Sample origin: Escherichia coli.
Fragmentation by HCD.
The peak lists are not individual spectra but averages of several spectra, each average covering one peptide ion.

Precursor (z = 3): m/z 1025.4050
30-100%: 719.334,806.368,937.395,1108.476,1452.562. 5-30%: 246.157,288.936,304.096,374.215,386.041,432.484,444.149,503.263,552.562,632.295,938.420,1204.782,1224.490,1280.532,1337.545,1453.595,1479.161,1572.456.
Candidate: ASNDGSEGMLGAGTGMDAN(+0.98)GGN(+0.98)GNMSSEEQAR [medium, 80%]; ASN(+0.98)DGSEGMLGAGTGMDANGGN(+0.98)GNMSSEEQAR [very low, 5%]
Localization is not certain.
Fragment assignments, assuming the first: 806.368: y7, 1452.562: y14, 719.334: y6, 937.395: y8, 1108.476: y10, 374.215: y3, 1280.532: y12, 1337.545: y13, 246.157: y2, 503.263: y4, 632.295: y5, 304.096: int. GMD